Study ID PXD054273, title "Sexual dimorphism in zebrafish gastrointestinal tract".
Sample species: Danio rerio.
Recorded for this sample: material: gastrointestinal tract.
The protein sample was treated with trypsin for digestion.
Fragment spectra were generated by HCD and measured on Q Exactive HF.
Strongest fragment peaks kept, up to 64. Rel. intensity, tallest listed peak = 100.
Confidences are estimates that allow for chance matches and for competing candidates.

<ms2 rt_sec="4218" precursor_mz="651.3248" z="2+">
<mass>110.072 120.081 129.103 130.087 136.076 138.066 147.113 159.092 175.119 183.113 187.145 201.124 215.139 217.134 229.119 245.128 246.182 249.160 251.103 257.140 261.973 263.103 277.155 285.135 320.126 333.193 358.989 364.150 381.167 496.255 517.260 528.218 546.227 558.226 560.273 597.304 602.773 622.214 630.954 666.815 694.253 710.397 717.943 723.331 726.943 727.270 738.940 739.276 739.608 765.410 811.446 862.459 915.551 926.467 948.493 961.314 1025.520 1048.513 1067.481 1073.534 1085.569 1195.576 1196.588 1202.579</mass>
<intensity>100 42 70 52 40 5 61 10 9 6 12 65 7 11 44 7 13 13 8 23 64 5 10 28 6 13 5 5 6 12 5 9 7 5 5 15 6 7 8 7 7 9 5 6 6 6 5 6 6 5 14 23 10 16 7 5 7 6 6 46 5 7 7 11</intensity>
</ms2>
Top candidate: VEFDTLTYWK
Confidence: very high
PTMs: none
Formula: C63H88N12O18
Share of listed intensity explained: 52%
Bond coverage: 9 of 9
Organism: Danio rerio
Observed mass: 1300.635 Da
Assigned peaks: 147.113 = y1 | 333.193 = y2 | 496.255 = y3 | 597.304 = y4 | 710.397 = y5 | 811.446 = y6 | 926.467 = y7 | 1073.534 = y8 | 1202.579 = y9 | 229.119 = b2 | 129.103 = y1-H2O | 130.087 = y1-NH3 | 201.124 = a2 | 187.145 = int(TL-CO) | 215.139 = int(TL) | 263.103 = int(FD) | 364.150 = int(FDT) | 120.081 = immonium F | 136.076 = immonium Y | 159.092 = immonium W